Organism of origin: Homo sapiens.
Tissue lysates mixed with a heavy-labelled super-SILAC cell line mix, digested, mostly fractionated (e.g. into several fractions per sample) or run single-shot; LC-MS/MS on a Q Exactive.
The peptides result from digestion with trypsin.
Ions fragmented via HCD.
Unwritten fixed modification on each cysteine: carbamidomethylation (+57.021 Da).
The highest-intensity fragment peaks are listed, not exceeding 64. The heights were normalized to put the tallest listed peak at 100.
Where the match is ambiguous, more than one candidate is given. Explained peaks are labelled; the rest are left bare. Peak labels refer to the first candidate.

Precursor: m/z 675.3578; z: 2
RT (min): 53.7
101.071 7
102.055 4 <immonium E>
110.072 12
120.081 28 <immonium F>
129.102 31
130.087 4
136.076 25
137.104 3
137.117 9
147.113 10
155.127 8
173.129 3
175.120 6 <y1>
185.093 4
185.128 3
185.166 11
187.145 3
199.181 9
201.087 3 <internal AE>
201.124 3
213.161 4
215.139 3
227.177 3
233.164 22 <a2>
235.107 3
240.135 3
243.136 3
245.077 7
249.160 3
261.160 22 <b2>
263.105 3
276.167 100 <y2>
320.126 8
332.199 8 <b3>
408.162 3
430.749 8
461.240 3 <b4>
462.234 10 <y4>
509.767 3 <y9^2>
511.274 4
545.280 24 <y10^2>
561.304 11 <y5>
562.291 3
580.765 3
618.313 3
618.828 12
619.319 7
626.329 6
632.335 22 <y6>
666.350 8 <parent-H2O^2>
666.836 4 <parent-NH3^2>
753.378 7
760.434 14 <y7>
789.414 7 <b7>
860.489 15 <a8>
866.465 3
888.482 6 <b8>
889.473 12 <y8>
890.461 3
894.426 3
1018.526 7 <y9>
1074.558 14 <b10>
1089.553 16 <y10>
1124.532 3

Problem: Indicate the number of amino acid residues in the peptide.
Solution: The peptide has 12 residues.

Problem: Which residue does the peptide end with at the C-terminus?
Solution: Arginine, symbol R.

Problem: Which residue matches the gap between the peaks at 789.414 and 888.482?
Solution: Measured gap 99.068 versus residue mass 99.068: a match to valine (V).

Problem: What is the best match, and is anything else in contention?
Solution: {"LFAEEKAVADTR": "99%"}

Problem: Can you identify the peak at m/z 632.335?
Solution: The peak at m/z 632.335 is assigned to y6, which represents the last 6 residues (AVADTR), charge 1+.

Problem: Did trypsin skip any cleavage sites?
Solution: 1 skipped, after K6.

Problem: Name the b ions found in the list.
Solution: b2, b3, b4, b7, b8 and b10.

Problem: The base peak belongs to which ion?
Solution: The peak at m/z 276.167 is y2: the last 2 residues (TR), charge 1+.